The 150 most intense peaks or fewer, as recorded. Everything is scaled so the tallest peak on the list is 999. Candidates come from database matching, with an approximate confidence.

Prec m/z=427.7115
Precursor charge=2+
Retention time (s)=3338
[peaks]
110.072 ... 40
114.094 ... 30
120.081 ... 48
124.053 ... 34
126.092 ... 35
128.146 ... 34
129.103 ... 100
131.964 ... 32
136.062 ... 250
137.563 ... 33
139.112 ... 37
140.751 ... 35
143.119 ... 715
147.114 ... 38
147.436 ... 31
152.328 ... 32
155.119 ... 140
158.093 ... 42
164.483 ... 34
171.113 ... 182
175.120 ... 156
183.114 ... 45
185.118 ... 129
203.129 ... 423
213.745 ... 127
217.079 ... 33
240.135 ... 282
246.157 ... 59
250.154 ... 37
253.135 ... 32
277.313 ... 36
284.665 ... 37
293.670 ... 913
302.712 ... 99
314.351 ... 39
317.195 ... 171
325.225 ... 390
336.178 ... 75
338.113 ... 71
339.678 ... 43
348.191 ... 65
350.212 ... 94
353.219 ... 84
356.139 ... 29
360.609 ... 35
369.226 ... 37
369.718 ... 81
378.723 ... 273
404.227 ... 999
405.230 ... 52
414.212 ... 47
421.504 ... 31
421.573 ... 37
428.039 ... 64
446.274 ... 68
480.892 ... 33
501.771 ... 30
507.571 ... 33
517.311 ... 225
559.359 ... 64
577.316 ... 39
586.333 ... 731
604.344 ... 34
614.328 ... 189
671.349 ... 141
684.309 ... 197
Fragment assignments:
a2: 143.119
y1-NH3: 158.093
b2: 171.113
y1: 175.120
b3-H3PO4: 240.135
y2: 246.157
y5-H2O++: 250.154
y6-H3PO4++: 293.670
y3: 317.195
b3: 338.113
y7-H3PO4++: 350.212
b4-H3PO4: 353.219
prec-H3PO4++: 378.723
y4: 404.227
y4 M+1: 405.230
y5: 517.311
y6-H3PO4: 586.333
y6: 684.309
Best match: GLS(ph)LSAAR
Confidence in the match: 0.99
Other candidates: none found
Intensity explained: 60%

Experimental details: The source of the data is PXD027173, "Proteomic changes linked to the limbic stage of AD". Source organism: Homo sapiens. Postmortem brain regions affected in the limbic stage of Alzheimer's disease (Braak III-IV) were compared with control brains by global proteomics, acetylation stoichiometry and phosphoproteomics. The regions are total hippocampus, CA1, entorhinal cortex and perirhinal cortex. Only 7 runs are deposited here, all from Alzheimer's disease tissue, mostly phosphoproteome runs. The sample was digested using trypsin. Peptides were fragmented with HCD and the spectra were recorded on Q Exactive HF.